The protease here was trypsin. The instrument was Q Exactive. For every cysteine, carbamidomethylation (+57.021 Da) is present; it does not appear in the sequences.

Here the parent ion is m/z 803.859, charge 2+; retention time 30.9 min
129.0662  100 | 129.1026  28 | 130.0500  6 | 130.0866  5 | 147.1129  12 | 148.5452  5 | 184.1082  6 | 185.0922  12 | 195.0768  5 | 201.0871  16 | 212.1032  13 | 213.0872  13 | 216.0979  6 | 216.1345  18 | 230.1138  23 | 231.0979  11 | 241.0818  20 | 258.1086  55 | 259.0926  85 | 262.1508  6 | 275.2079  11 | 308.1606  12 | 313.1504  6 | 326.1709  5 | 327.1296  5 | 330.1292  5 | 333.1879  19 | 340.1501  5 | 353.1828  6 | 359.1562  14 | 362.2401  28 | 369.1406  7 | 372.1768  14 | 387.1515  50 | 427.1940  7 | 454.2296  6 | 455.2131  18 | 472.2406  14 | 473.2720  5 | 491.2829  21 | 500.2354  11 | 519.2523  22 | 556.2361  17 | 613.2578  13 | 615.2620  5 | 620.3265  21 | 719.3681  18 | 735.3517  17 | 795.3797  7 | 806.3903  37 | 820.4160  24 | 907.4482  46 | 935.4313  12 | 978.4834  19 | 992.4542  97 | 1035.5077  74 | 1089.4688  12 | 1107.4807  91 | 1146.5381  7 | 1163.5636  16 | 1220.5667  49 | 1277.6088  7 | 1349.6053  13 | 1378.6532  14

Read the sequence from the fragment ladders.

Charge 2+ and m/z 803.859 put the neutral mass of the precursor at 1605.703 Da.

y series, C-terminal end first, starting from the mass of water plus a proton (19.018):
y1 147.1129: +128.0951 = K
y2 275.2079: +128.0950 = K
y3 362.2401: +87.0322 = S
y4 491.2829: +129.0428 = E
y5 620.3265: +129.0436 = E
y6 735.3517: +115.0252 = D
y7 806.3903: +71.0386 = A
y8 935.4313: +129.0410 = E
y9 992.4542: +57.0229 = G
y10 1107.4807: +115.0265 = D
y11 1220.5667: +113.0860 = L/I
y12 1349.6053: +129.0386 = E
Gap from the last y ion to MH+: 257.11 = a mass that would fit A + W, or E + Q

b series read N-terminus first; origin at a proton (1.007):
b? 129.0662: +128.0589 = a mass that would fit Q, or A + G
b? 258.1086: +129.0424 = E
b? 387.1515: +129.0429 = E
b? 500.2354: +113.0839 = L/I
b? 615.2620: +115.0266 = D

So far the sequence reads [128.0589 Da]EELDGEADEESKK, with masses in place of the unread parts. Read L as L or I.

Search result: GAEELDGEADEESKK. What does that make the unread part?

Gap 128.0589 -> GA (128.059)
Its calculated mass is 1605.701 Da, and the precursor gives 1605.703.

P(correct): 99%
Peak identities:
m/z 147.11: y1
m/z 275.21: y2
m/z 362.24: y3
m/z 491.28: y4
m/z 620.33: y5
m/z 735.35: y6
m/z 806.39: y7
m/z 935.43: y8
m/z 992.45: y9
m/z 1107.48: y10
m/z 1220.57: y11
m/z 1349.61: y12
m/z 129.07: b2
m/z 258.11: b3
m/z 387.15: b4
m/z 500.24: b5
m/z 615.26: b6
m/z 129.10: y1-H2O
m/z 130.09: y1-NH3
m/z 473.27: y4-H2O
m/z 1089.47: y10-H2O
m/z 369.14: b4-H2O
m/z 230.11: a3
m/z 359.16: a4
m/z 472.24: a5
m/z 201.09: int(AE)
m/z 216.13: int(SK)
m/z 231.10: int(EE-CO)
m/z 241.08: int(EE-H2O)
m/z 259.09: int(EE)
m/z 330.13: int(AEE)
m/z 372.18: int(EEL)